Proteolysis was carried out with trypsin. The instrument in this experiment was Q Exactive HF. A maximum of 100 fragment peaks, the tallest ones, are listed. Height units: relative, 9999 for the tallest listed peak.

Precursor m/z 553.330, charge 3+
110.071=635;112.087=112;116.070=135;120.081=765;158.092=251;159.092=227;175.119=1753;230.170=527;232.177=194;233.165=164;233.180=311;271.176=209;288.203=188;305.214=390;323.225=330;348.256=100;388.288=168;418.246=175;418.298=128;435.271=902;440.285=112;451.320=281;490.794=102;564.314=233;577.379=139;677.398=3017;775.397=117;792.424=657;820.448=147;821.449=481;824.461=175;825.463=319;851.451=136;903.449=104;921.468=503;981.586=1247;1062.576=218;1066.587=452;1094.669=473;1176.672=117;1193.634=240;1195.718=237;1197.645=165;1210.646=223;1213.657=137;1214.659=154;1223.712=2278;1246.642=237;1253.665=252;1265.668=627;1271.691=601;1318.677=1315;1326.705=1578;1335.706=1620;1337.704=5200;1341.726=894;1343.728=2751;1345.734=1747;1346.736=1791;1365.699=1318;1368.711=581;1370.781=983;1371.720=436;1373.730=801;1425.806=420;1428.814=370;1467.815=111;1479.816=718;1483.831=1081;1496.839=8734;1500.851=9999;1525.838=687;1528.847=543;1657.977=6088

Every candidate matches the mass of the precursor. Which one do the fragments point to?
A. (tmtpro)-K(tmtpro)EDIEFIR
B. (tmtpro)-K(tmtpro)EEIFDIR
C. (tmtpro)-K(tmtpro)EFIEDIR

(tmtpro)-K(tmtpro)EDIEFIR, listed as A. Tally of matched b and y ions: 11 for A, 5 for B and 5 for C.

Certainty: 0.99
Fragment annotation: 175.119 y1 +R, 288.203 y2 +I, 435.271 y3 +F, 564.314 y4 +E, 677.398 y5 +I, 792.424 y6 +D, 921.468 y7 +E, 981.586 b3 +(tmtpro)-K(tmtpro)ED, 1094.669 b4 +I, 1223.712 b5 +E, 1370.781 b6 +F, 158.092 y1-NH3, 271.176 y2-NH3, 418.246 y3-NH3, 775.397 y6-NH3, 903.449 y7-H2O, 1195.718 a5, 1657.977 p, 112.087 immonium R-NH3, 120.081 immonium F, 305.214 cleaved tag